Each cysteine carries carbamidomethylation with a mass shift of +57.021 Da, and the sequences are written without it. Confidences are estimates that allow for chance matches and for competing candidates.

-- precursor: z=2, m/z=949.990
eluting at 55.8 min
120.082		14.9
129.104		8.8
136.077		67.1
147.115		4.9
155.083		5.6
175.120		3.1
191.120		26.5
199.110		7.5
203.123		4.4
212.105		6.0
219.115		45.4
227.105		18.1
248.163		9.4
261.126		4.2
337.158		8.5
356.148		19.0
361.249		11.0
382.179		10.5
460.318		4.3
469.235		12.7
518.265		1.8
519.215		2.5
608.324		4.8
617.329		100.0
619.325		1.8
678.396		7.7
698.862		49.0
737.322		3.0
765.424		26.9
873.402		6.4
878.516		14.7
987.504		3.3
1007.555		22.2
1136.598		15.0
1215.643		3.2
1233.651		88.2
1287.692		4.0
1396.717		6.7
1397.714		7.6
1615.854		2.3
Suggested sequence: [Acetyl]-NKAFYPEEISSMVLTK
Reliability: 95%
Modified residues: acetylation on the N-terminus
Chemical formula: C86H135N19O27S
Monoisotopic mass: 1897.9496 Da
Cleavages seen: 11 of 15
Protein's organism: Homo sapiens
Residues the ladder does not order: N1-F4, S11-M12
Marked peaks:
  147.12 y1
  248.16 y2
  361.25 y3
  460.32 y4
  678.40 y6
  765.42 y7
  878.52 y8
  1007.56 y9
  1136.60 y10
  1233.65 y11
  617.33 y11++
  1396.72 y12
  698.86 y12++
  129.10 y1-H2O
  1215.64 y11-H2O
  608.32 y11-H2O++
  191.12 int AF-CO
  199.11 int PE-CO
  219.12 int AF
  227.11 int PE
  261.13 int YP
  356.15 int PEE
  382.18 int AFY
  469.24 int PEEI
  519.22 int YPEE
  120.08 imm. F
  136.08 imm. Y
  1397.71 y12 13C

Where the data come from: The origin of the sample is Homo sapiens. The data were collected using HCD fragmentation.